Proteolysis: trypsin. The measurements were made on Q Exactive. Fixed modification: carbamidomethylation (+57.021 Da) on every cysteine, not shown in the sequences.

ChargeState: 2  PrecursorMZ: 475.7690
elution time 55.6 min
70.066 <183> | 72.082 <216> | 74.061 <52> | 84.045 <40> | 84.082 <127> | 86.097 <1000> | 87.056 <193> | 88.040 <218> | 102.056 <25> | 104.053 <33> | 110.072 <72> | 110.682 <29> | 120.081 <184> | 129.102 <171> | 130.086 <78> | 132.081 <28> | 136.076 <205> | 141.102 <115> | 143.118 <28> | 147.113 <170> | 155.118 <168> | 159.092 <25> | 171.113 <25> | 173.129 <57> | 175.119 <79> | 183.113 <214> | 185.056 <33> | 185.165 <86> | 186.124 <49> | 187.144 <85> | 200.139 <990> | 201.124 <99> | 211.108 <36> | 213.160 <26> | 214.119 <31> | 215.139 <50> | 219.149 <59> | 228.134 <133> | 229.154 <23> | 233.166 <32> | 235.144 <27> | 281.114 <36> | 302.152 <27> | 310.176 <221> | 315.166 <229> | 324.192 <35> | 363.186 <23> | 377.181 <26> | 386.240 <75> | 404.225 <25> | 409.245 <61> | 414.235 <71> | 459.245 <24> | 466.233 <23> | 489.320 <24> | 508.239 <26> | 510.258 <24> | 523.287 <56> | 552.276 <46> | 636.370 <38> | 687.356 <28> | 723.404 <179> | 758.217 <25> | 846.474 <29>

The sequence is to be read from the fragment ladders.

The 2+ precursor ion, m/z 475.7690, has neutral mass 949.523 Da.

The y-ion series, read from the C-terminus, with a start of 19.018 (water plus a proton):
y1 147.113: +128.095 = K
y2 310.176: +163.063 = Y
y3 409.245: +99.069 = V
y4 523.287: +114.042 = N
y5 636.370: +113.083 = L/I
y6 723.404: +87.034 = S
Subtract the last y ion from the whole peptide (MH+): 227.13 = a gap that fits A + R, or L/I + N, or Q + V (order open)

Reading the b ions from the N-terminus, with a proton (1.007) as the start:
b2 228.134: +227.127 = a gap that fits A + R, or L/I + N, or Q + V (order open)
b3 315.166: +87.032 = S

Reading, N- to C-terminus: [227.127 Da]SLNVYK (unresolved stretches are given as masses). Leu and Ile weigh the same, so both are written L.

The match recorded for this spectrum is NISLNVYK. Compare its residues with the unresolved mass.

Gap 227.127 -> NI (227.127)
Whole peptide: calculated 949.523 Da, measured 949.523.

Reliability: 0.99
Labelled peaks: immonium V (72.082); immonium K-NH3 (84.082); immonium L/I (86.097); a1 (87.056); y1-H2O (129.102); y1-NH3 (130.086); immonium Y (136.076); y1 (147.113); int. IS-CO (173.129); int. IS-H2O (183.113); int. NV-CO (186.124); a2 (200.139); int. IS (201.124); b2-NH3 (211.108); int. NV (214.119); b2 (228.134); y2 (310.176); b3 (315.166); int. NVY (377.181); y3 (409.245); int. SLNV (414.235); y4 (523.287); y5 (636.370); y6 (723.404)